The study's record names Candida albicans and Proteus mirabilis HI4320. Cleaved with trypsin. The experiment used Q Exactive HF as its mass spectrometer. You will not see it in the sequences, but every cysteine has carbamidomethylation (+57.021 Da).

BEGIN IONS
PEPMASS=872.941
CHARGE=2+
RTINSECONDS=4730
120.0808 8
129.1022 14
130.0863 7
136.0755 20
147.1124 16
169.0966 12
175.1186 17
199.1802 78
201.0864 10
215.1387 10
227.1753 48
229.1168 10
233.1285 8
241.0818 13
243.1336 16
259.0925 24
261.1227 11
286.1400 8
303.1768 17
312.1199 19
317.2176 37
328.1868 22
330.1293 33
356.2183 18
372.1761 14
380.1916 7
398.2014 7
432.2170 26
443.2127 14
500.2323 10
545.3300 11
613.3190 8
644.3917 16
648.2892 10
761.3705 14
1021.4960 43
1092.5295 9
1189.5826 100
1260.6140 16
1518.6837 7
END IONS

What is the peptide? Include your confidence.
{"LIEEAPAPYLTDEQR": 0.99}

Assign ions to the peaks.
imm. Y = 136.0755, int AP = 169.0966, y1+ = 175.1186, a2+ = 199.1802, int EA = 201.0864, int LT = 215.1387, b2+ = 227.1753, int PY-CO = 233.1285, int EE-H2O = 241.0818, int IE = 243.1336, int EE = 259.0925, int PY = 261.1227, y2+ = 303.1768, int EEA-H2O = 312.1199, int EEA = 330.1293, b3+ = 356.2183, int IEE = 372.1761, y3+ = 432.2170, int IEEA = 443.2127, y5+ = 648.2892, y6+ = 761.3705, y8+ = 1021.4960, y9+ = 1092.5295, y10+ = 1189.5826, y11+ = 1260.6140, y13+ = 1518.6837

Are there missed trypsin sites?
It has none.

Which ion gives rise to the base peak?
mz=1189.5826; ion=y10+; description=the last 10 residues (PAPYLTDEQR), charge 1+

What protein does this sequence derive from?
Biotin carboxylase (PMI3559, B4EWF1, Proteus mirabilis), residues 247 to 261.